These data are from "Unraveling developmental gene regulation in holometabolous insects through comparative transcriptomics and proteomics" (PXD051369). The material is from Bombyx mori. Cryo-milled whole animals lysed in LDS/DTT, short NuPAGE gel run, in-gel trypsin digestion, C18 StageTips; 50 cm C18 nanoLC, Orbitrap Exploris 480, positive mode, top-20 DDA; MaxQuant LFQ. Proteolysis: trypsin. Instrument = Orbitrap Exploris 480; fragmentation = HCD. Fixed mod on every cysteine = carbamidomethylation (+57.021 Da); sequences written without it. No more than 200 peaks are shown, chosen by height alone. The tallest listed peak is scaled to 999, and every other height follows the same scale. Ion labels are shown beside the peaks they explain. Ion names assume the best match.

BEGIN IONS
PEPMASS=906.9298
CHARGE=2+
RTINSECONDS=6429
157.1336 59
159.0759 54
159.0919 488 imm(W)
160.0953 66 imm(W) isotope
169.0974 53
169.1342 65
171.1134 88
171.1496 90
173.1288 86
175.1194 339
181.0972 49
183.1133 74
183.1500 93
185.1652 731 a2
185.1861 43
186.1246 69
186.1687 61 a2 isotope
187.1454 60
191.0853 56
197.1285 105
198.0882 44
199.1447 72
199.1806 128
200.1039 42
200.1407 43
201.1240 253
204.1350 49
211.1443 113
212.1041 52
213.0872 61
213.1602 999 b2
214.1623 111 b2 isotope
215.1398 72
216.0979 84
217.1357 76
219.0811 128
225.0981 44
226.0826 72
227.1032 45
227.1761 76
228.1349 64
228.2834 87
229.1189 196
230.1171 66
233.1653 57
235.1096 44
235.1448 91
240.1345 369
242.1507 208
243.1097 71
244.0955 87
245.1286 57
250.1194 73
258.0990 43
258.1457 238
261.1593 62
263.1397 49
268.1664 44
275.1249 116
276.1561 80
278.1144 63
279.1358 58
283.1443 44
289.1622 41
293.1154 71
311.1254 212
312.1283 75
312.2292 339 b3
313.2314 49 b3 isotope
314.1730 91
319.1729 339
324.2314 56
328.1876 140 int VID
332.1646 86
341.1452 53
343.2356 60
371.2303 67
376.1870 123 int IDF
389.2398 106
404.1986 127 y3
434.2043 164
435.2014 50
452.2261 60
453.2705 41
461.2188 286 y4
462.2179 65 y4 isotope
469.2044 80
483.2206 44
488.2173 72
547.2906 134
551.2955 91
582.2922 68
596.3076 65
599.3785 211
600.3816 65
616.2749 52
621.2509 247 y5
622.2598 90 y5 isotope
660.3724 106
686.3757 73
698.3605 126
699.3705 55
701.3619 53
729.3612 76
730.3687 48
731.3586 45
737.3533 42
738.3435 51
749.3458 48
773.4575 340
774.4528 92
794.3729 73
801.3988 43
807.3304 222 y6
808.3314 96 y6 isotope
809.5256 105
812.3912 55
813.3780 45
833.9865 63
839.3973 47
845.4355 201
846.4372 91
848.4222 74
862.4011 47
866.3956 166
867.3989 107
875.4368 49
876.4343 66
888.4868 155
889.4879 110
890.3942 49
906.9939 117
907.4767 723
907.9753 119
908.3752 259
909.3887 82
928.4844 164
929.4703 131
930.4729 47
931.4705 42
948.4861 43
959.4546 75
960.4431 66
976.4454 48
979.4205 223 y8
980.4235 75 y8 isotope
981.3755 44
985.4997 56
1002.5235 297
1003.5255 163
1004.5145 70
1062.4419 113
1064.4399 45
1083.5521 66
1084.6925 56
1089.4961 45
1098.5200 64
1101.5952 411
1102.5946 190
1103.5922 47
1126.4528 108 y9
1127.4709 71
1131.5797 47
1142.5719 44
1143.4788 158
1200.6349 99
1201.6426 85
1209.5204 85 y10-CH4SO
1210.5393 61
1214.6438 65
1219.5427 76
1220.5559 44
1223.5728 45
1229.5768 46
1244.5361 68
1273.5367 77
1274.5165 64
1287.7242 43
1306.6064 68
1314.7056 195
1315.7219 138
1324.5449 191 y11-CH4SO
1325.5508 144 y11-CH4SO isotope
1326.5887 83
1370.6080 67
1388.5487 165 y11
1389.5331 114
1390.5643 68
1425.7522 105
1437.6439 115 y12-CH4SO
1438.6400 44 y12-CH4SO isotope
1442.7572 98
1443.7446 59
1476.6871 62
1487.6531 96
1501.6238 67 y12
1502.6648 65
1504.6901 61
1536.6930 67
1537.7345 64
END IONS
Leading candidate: LVVIDFM[Oxidation]ATWCGPCK [0.99]
Mods: oxidation on M7
Molecular formula: C81H125N19O22S3
Precursor error: +2.3 ppm
Share of listed intensity explained: 25%
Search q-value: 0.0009
Source protein: Thioredoxin (778509, A0FDR1)
Residues: 22-36
Taxon: Bombyx mori
Precursor neutral mass: 1811.845 Da
Residues whose order the peaks leave open: L1-V2, D5-F6, A8-T9, P13-K15